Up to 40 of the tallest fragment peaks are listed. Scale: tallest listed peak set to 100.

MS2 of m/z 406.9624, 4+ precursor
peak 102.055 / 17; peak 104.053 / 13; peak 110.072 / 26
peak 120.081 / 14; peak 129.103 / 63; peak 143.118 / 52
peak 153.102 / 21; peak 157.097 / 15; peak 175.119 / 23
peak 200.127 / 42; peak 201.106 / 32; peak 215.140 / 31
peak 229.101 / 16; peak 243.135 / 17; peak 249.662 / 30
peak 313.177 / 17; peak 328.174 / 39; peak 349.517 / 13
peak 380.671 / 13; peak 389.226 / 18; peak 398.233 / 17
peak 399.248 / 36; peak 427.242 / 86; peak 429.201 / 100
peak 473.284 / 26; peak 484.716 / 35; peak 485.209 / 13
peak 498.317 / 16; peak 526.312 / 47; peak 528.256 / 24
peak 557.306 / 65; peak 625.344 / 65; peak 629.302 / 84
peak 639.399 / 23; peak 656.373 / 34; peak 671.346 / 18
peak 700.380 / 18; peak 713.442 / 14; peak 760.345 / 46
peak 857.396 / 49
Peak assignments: y(1) +R (175.119) | y(4) +SHE (528.256) | y(5) +T (629.302) | y(6) +M (760.345) | y(6)²⁺ (380.671) | y(7) +P (857.396) | y(7)²⁺ (429.201) | b(3) +GRN (328.174) | b(4) +V (427.242) | b(5) +V (526.312) | b(6) +L (639.399) | y(8)-H2O²⁺ (484.716) | y(8)-NH3²⁺ (485.209) | a(4) (399.248) | a(5) (498.317) | internal-PM-CO (201.106) | internal-LE-CO (215.140) | internal-PM (229.101) | internal-LE (243.135) | immonium E (102.055) | immonium M (104.053) | immonium H (110.072)
What it could be:
1. GRNVVLEPMTSHER 99%
Mods: none
Molecular formula: C67H113N23O22S
Precursor mass error: +3.3 ppm
Intensity explained: 59%
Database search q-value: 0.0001
Measured neutral mass: 1623.820 Da
Order not fixed by the main ion series: G1-N3, S11-E13

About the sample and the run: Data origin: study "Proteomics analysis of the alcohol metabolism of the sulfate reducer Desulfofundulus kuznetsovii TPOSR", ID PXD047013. Source organism: Desulfofundulus sp. TPOSR. Sample conditions: strain: TPOSR (DSM 110707); genome: GCF_011393055.1; material: cells; treatment: lactate (20 mM) as electron donor; time: mid-exponential phase. Digestion enzyme: trypsin. Which instrument and fragmentation? Orbitrap Exploris 480 and HCD.